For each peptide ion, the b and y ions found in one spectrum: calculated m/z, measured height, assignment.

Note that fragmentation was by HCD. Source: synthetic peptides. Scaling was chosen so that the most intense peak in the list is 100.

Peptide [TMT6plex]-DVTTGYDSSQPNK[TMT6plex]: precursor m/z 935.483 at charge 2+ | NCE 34
345.197	49	b1
376.276	26	y1
444.266	30	b2
545.313	27	b3
587.371	100	y3
646.361	15	b4
703.382	15	b5
715.430	10	y4
802.462	9	y5
866.446	10	b6
889.494	30	y6
981.473	49	b7
1004.521	15	y7
1068.505	10	b8
1155.537	10	b9
1224.606	15	y9
1283.595	18	b10
1325.653	10	y10
1426.701	22	y11

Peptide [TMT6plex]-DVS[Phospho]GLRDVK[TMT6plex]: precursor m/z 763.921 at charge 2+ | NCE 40
345.197	80	b1
376.276	100	y1
444.266	17	b2
458.793	18	y6++
475.344	79	y2
590.371	33	y3
591.826	14	y8++
916.578	9	y6

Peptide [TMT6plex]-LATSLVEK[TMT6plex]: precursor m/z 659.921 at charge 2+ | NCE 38
343.254	93	b1
376.276	100	y1
414.291	57	b2
505.318	51	y2
515.339	34	b3
602.371	49	b4
604.387	43	y3
715.455	42	b5
717.471	25	y4
804.503	37	y5
814.524	43	b6
905.551	37	y6
943.566	27	b7
976.588	55	y7

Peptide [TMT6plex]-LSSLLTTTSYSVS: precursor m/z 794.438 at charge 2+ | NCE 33
205.118	11	y2
517.318	12	b3
630.402	90	b4
743.486	100	b5
844.534	64	b6
945.582	34	b7
1046.630	28	b8
1133.661	13	b9
1383.757	6	b11

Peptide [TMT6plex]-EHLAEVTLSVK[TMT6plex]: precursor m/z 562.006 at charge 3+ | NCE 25
305.182	4	b3++
338.234	2	y4++
340.700	9	b4++
376.276	33	y1
388.758	1	y5++
405.221	55	b5++
454.756	39	b6++
475.344	30	y2
496.272	100	b2
505.279	41	b7++
561.821	13	b8++
562.376	87	y3
605.337	11	b9++
609.356	4	b3
675.460	29	y4
680.393	6	b4
776.508	26	y5
809.435	11	b5
875.576	4	y6
908.504	9	b6
1004.619	2	y7
1009.552	4	b7